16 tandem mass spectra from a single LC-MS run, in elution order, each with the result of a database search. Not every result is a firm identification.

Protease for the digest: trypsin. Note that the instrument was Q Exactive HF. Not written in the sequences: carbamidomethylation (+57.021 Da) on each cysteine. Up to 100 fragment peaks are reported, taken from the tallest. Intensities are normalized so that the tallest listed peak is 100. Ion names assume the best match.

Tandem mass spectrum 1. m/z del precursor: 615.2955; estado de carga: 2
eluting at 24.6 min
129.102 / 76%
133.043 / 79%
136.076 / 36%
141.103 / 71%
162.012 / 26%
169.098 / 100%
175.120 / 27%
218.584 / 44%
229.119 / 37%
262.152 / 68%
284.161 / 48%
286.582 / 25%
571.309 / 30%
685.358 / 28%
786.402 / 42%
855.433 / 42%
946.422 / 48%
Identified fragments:
284.161 y3 +PAP
571.309 b5
685.358 b6 +N
786.402 b7 +T
946.422 b8 +C
169.098 y2-H2O
133.043 imm. C(cam)
Likeliest peptide: KVLDDNTCPAP (confidence 90%)
Modified residues: only the fixed ones
Elemental formula: C51H84N14O19S
Backbone bonds with an ion: 4 of 10

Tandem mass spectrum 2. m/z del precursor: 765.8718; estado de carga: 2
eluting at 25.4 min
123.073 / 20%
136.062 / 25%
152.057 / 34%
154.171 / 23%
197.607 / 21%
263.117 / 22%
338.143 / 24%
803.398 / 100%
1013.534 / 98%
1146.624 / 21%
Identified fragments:
803.398 y8
1013.534 y10 +PL
Likeliest peptide: MGGQGSPLPGQSGTTR (confidence 60%)

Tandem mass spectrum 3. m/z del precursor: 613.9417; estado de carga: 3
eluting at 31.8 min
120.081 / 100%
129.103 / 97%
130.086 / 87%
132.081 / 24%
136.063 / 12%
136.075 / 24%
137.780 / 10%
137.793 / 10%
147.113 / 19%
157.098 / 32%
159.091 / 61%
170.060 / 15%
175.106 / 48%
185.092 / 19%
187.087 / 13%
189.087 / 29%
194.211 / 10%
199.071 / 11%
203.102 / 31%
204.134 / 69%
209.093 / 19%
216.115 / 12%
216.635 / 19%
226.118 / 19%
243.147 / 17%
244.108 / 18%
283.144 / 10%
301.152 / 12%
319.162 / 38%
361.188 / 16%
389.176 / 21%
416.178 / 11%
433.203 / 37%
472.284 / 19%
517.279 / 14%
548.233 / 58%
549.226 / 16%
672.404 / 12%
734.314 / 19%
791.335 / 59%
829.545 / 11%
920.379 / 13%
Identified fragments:
147.113 y1 +K
204.134 y2 +G
319.162 y3 +N(deam)
433.203 y4 +N
548.233 y5 +D
734.314 y6 +W
791.335 y7 +G
920.379 y8 +E
203.102 b2 +TT
129.103 y1-H2O
130.086 y1-NH3
301.152 y3-H2O
416.178 y4-NH3
185.092 b2-H2O
175.106 a2
216.115 internal GW-CO
243.147 internal NK
244.108 internal GW
120.081 imm. F
159.091 imm. W
Likeliest peptide: TTNKPSGFSEGWDNN(deam)GK (confidence 95%)
Modified residues: deamidation on N15
Elemental formula: C78H114N22O30
Backbone bonds with an ion: 9 of 16

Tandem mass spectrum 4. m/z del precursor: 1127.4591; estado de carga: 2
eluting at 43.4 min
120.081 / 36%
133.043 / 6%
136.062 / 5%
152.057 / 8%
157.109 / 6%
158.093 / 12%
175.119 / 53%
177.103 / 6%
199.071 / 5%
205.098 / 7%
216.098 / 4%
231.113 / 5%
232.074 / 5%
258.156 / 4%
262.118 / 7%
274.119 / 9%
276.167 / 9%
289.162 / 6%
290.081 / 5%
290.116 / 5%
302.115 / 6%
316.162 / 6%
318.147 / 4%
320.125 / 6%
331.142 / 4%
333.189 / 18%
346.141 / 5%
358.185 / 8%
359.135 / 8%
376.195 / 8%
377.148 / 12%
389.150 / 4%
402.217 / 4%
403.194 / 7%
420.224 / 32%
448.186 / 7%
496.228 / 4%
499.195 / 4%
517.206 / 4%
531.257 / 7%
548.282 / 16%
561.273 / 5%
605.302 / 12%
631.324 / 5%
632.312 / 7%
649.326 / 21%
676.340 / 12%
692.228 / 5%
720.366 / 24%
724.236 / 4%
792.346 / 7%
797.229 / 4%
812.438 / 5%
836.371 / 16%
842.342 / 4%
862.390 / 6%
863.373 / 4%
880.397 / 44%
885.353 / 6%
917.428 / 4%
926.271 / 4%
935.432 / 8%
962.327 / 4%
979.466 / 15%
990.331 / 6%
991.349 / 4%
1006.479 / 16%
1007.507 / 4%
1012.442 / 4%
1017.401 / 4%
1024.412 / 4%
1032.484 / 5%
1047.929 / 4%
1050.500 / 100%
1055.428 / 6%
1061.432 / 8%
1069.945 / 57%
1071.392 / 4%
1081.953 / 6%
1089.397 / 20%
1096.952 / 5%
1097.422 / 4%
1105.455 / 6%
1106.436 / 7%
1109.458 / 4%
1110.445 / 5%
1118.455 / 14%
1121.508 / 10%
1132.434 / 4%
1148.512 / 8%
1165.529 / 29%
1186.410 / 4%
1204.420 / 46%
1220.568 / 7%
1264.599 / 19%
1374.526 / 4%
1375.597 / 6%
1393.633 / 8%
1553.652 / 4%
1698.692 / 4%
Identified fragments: -
Likeliest peptide: no peptide assigned

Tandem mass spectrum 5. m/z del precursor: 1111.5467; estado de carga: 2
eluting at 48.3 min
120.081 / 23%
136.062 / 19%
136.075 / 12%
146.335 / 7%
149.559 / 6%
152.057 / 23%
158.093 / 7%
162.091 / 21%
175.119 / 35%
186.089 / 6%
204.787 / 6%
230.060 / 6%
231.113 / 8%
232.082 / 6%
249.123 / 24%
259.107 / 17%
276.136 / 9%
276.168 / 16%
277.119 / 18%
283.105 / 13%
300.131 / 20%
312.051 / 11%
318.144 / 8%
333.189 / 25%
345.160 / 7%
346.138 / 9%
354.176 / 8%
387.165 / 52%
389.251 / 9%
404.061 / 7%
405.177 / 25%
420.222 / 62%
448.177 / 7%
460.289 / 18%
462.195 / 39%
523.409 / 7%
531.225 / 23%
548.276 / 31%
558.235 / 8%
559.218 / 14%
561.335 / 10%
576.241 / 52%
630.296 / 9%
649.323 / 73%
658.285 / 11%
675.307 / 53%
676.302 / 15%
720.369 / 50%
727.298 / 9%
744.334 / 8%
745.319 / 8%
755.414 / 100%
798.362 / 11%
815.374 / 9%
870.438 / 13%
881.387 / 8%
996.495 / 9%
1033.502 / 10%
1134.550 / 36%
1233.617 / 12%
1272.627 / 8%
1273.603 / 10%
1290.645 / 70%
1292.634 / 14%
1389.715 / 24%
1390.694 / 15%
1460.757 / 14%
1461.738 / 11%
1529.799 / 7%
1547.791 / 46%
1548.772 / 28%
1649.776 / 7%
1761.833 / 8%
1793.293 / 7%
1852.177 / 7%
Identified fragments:
175.119 y1 +R
276.168 y2 +T
389.251 y3 +L
460.289 y4 +A
561.335 y5 +T
755.414 y7 +GH
870.438 y8 +D
1033.502 y9 +Y
1134.550 y10 +T
1233.617 y11 +V
1290.645 y12 +G
1389.715 y13 +V
1460.757 y14 +A
1547.791 y15 +S
277.119 b2 +(+26)-YS
405.177 b3 +Q
462.195 b4 +G
576.241 b5 +N
675.307 b6 +V
158.093 y1-NH3
1272.627 y12-H2O
1273.603 y12-NH3
259.107 b2-H2O
387.165 b3-H2O
558.235 b5-H2O
559.218 b5-NH3
658.285 b6-NH3
744.334 b7-H2O
745.319 b7-NH3
815.374 b8-H2O
162.091 a1
249.123 a2
186.089 internal QG
300.131 internal QGN
136.075 imm. Y
Likeliest peptide: (+26)-YSQGNVSAVGVTYDGHTALTR (confidence 90%)
Modified residues: an acetaldehyde adduct on the N-terminus
Backbone bonds with an ion: 18 of 20

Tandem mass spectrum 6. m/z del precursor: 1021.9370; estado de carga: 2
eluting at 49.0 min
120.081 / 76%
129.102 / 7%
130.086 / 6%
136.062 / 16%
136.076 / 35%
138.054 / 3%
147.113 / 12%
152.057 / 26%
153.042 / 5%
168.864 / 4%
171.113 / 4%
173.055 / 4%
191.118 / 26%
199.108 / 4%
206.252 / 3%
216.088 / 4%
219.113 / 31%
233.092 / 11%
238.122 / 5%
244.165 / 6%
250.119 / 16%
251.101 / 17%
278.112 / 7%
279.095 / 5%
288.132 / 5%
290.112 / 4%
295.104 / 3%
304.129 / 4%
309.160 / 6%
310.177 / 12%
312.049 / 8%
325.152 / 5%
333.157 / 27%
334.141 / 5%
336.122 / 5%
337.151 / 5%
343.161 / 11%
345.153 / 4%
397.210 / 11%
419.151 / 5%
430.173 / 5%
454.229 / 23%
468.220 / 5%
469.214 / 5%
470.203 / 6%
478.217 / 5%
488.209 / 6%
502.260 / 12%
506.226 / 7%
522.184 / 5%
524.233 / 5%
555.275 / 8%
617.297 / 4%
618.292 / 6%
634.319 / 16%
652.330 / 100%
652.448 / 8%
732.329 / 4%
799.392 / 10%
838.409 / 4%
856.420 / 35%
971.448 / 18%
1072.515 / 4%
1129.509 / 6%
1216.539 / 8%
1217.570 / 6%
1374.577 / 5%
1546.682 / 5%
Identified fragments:
147.113 y1 +K
310.177 y2 +Y
397.210 y3 +S
454.229 y4 +G
555.275 y5 +T
652.330 y6 +P
799.392 y7 +F
856.420 y8 +G
971.448 y9 +N(deam)
1072.515 y10 +T
1129.509 y11 +G
1216.539 y12 +S
1546.682 y16
219.113 b2 +FA
334.141 b3 +N(deam)
129.102 y1-H2O
130.086 y1-NH3
634.319 y6-H2O
838.409 y8-H2O
191.118 a2
171.113 internal PT-CO
173.055 internal GD
199.108 internal PT
233.092 internal SY-H2O
251.101 internal SY
279.095 internal N(deam)Y
336.122 internal N(deam)YG
343.161 internal PTGS
506.226 internal PTGSY
120.081 imm. F
136.076 imm. Y
Likeliest peptide: FAN(deam)YGDGTSGTN(deam)GFPTGSYK (confidence 70%); alternatively FANYGDGTSGTN(deam)GFPTGSYK picked at isotope +1 (confidence 25%)

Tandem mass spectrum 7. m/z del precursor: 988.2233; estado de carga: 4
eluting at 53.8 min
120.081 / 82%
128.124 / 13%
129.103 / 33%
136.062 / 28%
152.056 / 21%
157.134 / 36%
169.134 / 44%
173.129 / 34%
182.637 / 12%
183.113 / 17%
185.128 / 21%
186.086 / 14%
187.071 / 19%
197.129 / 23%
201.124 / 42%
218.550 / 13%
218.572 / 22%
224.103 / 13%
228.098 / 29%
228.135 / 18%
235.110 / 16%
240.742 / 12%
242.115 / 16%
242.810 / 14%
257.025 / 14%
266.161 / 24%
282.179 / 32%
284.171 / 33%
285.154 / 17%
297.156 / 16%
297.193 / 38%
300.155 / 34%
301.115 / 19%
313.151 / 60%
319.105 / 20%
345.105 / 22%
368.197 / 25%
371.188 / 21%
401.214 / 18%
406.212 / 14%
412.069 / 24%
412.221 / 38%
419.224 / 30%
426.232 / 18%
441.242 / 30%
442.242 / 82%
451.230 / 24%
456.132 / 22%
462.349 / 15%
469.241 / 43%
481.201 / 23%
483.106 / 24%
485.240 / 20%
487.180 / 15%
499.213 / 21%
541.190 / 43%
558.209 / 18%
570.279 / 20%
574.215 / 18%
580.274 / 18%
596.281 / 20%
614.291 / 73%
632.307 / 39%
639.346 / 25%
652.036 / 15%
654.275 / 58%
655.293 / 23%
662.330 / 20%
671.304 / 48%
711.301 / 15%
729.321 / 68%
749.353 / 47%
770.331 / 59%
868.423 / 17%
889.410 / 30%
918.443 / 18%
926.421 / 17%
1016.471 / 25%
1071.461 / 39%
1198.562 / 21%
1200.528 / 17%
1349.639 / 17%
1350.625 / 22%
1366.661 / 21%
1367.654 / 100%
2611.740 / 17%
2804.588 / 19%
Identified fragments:
284.171 y2 +HK
442.242 y4 +GT
614.291 y6 +GD
729.321 y7 +N(deam)
1071.461 y10 +VQD
1367.654 y13 +PAK
918.443 y19²⁺
185.128 b2 +AI
300.155 b3 +D
371.188 b4 +A
485.240 b5 +N
671.304 b7 +GE
129.103 y1-H2O
266.161 y2-H2O
368.197 y3-NH3
596.281 y6-H2O
711.301 y7-H2O
1349.639 y13-H2O
1350.625 y13-NH3
654.275 b7-NH3
157.134 a2
224.103 internal GPS-H2O
228.135 internal GAV
242.115 internal GPS
297.193 internal PAK
301.115 internal DAN
313.151 internal PSGA
345.105 internal GGDD
412.221 internal PSGAV
426.232 internal PVTQ
639.346 internal PAKVQD
120.081 imm. F
Likeliest peptide: AIDANGEPVTQGGDDFVVTVEGPSGAVPAKVQDN(deam)GDGTHK (confidence 90%)
Modified residues: deamidation on N34
Elemental formula: C167H261N47O64
Backbone bonds with an ion: 12 of 39

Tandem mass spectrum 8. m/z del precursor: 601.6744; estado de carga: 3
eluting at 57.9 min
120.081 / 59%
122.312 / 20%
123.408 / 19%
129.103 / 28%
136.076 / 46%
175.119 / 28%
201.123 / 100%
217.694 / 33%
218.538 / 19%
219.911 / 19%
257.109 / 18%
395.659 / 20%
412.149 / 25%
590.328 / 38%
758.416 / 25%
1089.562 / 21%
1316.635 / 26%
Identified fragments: -
Likeliest peptide: no peptide assigned

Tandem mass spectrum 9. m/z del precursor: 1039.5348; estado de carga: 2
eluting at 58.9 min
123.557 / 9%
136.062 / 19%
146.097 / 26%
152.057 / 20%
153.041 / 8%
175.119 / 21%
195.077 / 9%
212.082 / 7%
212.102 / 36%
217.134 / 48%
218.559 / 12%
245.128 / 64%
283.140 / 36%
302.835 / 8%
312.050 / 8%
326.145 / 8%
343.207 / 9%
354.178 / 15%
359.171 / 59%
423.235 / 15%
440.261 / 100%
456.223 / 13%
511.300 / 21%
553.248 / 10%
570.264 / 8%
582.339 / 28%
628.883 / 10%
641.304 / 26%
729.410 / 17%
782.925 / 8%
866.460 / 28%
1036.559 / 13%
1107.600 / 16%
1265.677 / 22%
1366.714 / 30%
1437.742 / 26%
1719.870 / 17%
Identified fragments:
175.119 y1 +R
343.207 y3 +PA
440.261 y4 +P
511.300 y5 +A
582.339 y6 +A
729.410 y7 +F
866.460 y8 +H
1036.559 y10 +GI
1107.600 y11 +A
1265.677 y13 +SA
1366.714 y14 +T
1437.742 y15 +A
1719.870 y18 +PNA
245.128 b2 +(+26)-FA
359.171 b3 +N
456.223 b4 +P
570.264 b5 +N
641.304 b6 +A
423.235 y4-NH3
553.248 b5-NH3
146.097 a1
217.134 a2
212.102 internal NP
283.140 internal ANP
326.145 internal NPN
354.178 internal PNAA
Likeliest peptide: (+26)-FANPNAATSAAGIHFAAPPAR (confidence 90%)
Modified residues: an acetaldehyde adduct on the N-terminus
Backbone bonds with an ion: 16 of 20

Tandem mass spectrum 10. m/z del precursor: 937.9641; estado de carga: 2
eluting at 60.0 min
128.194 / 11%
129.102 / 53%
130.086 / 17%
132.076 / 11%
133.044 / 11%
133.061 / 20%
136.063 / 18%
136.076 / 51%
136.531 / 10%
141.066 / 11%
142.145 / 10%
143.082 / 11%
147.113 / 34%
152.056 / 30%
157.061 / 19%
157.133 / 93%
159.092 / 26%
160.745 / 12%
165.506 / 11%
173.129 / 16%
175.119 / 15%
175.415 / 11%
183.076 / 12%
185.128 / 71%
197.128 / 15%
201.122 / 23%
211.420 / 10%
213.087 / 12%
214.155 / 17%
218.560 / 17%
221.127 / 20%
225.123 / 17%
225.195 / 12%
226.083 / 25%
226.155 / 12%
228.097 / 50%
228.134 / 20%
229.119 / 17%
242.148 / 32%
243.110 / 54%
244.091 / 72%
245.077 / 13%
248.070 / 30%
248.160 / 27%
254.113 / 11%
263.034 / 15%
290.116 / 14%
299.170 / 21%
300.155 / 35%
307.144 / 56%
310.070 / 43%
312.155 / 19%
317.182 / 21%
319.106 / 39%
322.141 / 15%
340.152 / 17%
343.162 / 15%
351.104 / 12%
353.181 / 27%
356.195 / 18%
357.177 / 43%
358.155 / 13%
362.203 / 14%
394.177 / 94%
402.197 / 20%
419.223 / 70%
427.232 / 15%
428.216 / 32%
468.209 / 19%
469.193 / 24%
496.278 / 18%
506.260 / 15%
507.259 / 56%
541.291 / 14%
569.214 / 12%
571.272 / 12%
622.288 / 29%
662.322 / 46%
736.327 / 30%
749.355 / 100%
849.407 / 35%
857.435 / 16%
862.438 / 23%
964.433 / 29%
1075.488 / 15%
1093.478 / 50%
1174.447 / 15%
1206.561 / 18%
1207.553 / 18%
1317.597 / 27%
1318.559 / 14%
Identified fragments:
147.113 y1 +K
307.144 y2 +C
394.177 y3 +S
507.259 y4 +L
622.288 y5 +D
736.327 y6 +N
849.407 y7 +L
964.433 y8 +D
1093.478 y9 +E
1206.561 y10 +I
185.128 b2 +AL
300.155 b3 +N(deam)
428.216 b4 +Q
541.291 b5 +L
129.102 y1-H2O
130.086 y1-NH3
290.116 y2-NH3
1075.488 y9-H2O
1317.597 y11-NH3
157.133 a2
343.162 internal DLN
357.177 internal LN(deam)Q
133.044 imm. C(cam)
Likeliest peptide: ALN(deam)QLQIEDLNDLSCK (confidence 90%); alternatively ALNQ(deam)LQIEDLNDLSCK (confidence 10%)
Modified residues: deamidation on N3
Elemental formula: C78H131N21O30S
Backbone bonds with an ion: 14 of 15

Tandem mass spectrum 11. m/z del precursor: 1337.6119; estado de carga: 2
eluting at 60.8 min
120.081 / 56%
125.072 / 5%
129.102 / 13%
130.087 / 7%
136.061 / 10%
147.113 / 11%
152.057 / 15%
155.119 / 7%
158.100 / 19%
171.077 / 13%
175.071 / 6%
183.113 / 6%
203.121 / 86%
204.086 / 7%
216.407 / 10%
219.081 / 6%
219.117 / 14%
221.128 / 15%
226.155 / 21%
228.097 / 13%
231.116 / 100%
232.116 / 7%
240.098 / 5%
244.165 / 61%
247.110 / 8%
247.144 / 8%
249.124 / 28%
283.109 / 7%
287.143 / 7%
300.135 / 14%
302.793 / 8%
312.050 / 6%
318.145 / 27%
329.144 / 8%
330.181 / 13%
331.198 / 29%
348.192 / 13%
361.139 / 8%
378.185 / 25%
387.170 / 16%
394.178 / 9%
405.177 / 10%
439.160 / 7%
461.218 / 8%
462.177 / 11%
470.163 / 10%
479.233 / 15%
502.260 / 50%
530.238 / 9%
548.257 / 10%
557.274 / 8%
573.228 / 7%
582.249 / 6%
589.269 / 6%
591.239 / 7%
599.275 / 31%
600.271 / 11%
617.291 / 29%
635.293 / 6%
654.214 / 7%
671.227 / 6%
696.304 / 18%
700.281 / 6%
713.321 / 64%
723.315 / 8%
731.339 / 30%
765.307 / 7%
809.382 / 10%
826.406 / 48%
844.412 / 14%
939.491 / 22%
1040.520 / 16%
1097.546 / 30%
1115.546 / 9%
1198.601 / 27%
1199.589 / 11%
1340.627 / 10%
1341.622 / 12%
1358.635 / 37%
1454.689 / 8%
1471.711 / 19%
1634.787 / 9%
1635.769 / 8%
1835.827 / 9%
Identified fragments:
147.113 y1 +K
244.165 y2 +P
331.198 y3 +S
502.260 y5 +GN
599.275 y6 +N(-nh3)
713.321 y7 +N
826.406 y8 +L
939.491 y9 +L
1040.520 y10 +T
1097.546 y11 +G
1198.601 y12 +T
1358.635 y13 +C
1471.711 y14 +I
1634.787 y15 +Y
231.116 b2 +MV
378.185 b3 +F
479.233 b4 +T
129.102 y1-H2O
130.087 y1-NH3
226.155 y2-H2O
582.249 y6-NH3
696.304 y7-NH3
809.382 y8-NH3
1340.627 y13-H2O
1341.622 y13-NH3
1454.689 y14-NH3
461.218 b4-H2O
548.257 b5-H2O
635.293 b6-H2O
203.121 a2
175.071 internal SS
221.128 internal FT-CO
247.144 internal VF
249.124 internal FT
330.181 internal VFT-H2O
348.192 internal VFT
120.081 imm. F
232.116 b2 isotope
Likeliest peptide: MVFTSSADGGSYICTGTLLNN(-nh3)GNSPK (confidence 70%)

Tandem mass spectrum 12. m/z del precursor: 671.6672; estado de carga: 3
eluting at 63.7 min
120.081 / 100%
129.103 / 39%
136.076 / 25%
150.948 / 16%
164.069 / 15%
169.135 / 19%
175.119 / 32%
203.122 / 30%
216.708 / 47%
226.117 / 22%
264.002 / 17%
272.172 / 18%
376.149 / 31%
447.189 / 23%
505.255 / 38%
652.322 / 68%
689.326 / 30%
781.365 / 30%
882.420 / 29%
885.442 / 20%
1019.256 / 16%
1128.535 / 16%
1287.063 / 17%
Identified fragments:
175.119 y1 +R
505.255 y4 +GCI
652.322 y5 +F
781.365 y6 +E
882.420 y7 +T
1128.535 y9 +VF
689.326 b6
885.442 b8 +PV
226.117 b2-NH3
376.149 internal PYD
447.189 internal PYDA
120.081 imm. F
136.076 imm. Y
Likeliest peptide: NKPYDAPVVFTEFGCIR (confidence 90%)
Modified residues: only the fixed ones
Elemental formula: C92H137N23O26S
Backbone bonds with an ion: 7 of 16

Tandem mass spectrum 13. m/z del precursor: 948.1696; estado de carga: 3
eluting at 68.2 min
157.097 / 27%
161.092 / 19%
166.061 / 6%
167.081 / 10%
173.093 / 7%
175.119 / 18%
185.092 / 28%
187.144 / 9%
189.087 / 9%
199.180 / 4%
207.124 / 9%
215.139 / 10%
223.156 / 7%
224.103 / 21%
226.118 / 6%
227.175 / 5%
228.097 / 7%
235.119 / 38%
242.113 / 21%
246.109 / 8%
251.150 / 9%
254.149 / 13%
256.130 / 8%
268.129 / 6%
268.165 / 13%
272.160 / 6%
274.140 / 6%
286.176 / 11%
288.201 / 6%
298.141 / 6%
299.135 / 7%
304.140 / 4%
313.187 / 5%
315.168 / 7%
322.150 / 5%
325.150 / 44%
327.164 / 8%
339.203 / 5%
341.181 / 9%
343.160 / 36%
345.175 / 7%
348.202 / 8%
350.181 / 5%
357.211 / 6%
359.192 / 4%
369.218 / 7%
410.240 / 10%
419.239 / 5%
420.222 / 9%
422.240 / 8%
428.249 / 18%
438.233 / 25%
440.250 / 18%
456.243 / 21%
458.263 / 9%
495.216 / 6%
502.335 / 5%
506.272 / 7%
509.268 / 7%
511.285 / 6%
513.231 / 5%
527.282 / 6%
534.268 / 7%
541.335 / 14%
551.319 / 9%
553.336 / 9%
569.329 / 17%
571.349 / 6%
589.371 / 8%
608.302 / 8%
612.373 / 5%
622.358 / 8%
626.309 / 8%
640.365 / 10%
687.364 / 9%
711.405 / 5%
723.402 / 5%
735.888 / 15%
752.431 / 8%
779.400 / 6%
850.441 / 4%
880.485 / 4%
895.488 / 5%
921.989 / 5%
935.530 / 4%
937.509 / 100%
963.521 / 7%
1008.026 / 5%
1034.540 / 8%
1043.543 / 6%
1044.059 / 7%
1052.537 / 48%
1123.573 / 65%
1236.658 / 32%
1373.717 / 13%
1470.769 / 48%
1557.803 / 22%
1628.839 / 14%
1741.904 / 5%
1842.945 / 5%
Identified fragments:
175.119 y1 +R
288.201 y2 +L
502.335 y4 +TL
589.371 y5 +S
752.431 y6 +Y
880.485 y7 +Q
937.509 y8 +G
1052.537 y9 +N(deam)
1123.573 y10 +A
1236.658 y11 +L
1373.717 y12 +H
687.364 y12²⁺
1470.769 y13 +P
735.888 y13²⁺
1557.803 y14 +S
779.400 y14²⁺
1628.839 y15 +A
921.989 y17²⁺ +TL
1008.026 y19²⁺ +TA
1043.543 y20²⁺ +A
189.087 b2 +TS
268.129 b3-H2O
513.231 b6-H2O
626.309 b7-H2O
161.092 a2
157.097 internal SP-CO
167.081 internal SP-H2O
173.093 internal AT
185.092 internal SP
187.144 internal TL-CO
199.180 internal LL-CO
207.124 internal PH-CO
215.139 internal TL
223.156 internal HL-CO
224.103 internal PSG-H2O
227.175 internal LL
228.097 internal SGT-H2O
235.119 internal PH
242.113 internal PSG
246.109 internal SGT
251.150 internal HL
254.149 internal GTL-H2O
256.130 internal ASP
268.165 internal LAT-H2O
272.160 internal GTL
274.140 internal TAT
286.176 internal LAT
304.140 internal SPH-H2O
322.150 internal SPH
343.160 internal PSGT
345.175 internal ATAT
348.202 internal PHL
357.211 internal LATA
359.192 internal SGTL
419.239 internal PHLA
456.243 internal PSGTL
534.268 internal PHLAN(deam)
569.329 internal PSGTLL
Likeliest peptide: TSPSGTLLATATLASPHLAN(deam)GQYSTLLR (confidence 99%)
Modified residues: deamidation on N20
Elemental formula: C124H204N34O42
Backbone bonds with an ion: 18 of 27

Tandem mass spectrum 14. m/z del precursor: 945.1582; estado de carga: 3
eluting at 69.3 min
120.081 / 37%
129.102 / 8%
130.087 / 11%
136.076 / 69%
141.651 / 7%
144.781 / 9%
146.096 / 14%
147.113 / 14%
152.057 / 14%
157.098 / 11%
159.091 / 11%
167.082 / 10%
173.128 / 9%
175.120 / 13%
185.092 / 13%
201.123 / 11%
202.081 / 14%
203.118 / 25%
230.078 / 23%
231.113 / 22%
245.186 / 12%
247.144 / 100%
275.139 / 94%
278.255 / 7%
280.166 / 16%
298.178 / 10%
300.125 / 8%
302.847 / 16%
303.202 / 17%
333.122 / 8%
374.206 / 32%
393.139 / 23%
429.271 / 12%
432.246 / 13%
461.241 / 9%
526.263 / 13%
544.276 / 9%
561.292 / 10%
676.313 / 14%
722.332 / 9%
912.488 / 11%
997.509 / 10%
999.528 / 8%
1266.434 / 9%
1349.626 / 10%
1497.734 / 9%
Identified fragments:
147.113 y1 +K
303.202 y3 +GV
432.246 y4 +E
561.292 y5 +E
676.313 y6 +D
275.139 b2 +(+26)-TF
374.206 b3 +V
461.241 b4 +S
129.102 y1-H2O
130.087 y1-NH3
544.276 b5-H2O
247.144 a2
157.098 internal GV
173.128 internal TV-CO
201.123 internal TV
120.081 imm. F
Likeliest peptide: (+26)-TFVSTVSAGTLAGLRGDQVSALDEEGVK (confidence 35%)

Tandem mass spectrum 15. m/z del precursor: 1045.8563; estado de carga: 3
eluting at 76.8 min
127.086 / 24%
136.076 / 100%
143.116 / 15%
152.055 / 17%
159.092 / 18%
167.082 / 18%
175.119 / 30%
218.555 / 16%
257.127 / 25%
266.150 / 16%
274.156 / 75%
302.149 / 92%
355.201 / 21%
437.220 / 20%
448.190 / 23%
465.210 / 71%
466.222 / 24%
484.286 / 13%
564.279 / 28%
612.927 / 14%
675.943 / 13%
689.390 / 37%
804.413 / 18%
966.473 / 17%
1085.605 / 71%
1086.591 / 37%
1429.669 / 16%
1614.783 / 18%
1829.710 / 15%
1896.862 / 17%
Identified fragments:
175.119 y1 +R
689.390 y6
804.413 y7 +D
1085.605 y10 +PIA
1429.669 y13 +NDD
302.149 b2 +(+26)-QF
465.210 b3 +Y
564.279 b4 +V
448.190 b3-NH3
127.086 a1
274.156 a2
437.220 a3
136.076 imm. Y
Likeliest peptide: (+26)-QFYVVGLDYQPSVALNDDPIADSEGLKR (confidence 40%)

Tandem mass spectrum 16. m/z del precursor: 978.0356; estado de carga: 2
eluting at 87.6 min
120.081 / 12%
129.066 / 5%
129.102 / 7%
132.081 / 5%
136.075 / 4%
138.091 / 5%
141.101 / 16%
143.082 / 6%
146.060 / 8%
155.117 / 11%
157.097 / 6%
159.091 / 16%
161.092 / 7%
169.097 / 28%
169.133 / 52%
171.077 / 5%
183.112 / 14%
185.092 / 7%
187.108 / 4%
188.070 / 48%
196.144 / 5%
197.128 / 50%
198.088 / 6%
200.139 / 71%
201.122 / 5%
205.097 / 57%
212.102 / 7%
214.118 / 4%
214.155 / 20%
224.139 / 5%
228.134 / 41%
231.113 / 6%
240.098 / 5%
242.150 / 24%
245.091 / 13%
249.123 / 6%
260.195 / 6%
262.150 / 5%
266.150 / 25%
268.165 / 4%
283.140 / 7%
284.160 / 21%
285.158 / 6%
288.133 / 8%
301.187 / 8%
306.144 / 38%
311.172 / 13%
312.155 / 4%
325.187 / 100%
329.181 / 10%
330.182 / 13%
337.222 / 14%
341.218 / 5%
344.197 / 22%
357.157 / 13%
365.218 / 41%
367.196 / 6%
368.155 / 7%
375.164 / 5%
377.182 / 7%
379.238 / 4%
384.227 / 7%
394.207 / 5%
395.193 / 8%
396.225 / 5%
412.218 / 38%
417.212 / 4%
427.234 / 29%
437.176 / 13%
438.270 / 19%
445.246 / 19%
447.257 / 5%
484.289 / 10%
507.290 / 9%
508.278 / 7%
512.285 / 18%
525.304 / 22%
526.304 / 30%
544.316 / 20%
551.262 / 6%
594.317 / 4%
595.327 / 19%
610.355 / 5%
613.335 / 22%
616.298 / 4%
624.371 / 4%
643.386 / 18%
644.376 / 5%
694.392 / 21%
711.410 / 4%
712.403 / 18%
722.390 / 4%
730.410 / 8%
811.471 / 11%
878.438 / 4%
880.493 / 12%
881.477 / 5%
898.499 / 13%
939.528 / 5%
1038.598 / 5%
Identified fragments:
205.097 y1 +W
306.144 y2 +T
228.134 b2 +NL
325.187 b3 +P
396.225 b4 +A
939.528 b9
1038.598 b10 +V
288.133 y2-H2O
375.164 y3-H2O
722.390 b7-NH3
200.139 a2
266.150 internal PAP
268.165 internal APV
284.160 internal VSP
311.172 internal QLS-H2O
329.181 internal QLS
341.218 internal VQL
344.197 internal PVF
365.218 internal PAPV
412.218 internal SPVQ
438.270 internal PVQL
445.246 internal PVFT
447.257 internal VFTV
512.285 internal PAPVF
525.304 internal PVQLS
544.316 internal PVFTV
613.335 internal PAPVFT
643.386 internal PVFTVV
120.081 imm. F
159.091 imm. W
Likeliest peptide: NLPAPVFTVVSPVQLSTW (confidence 80%)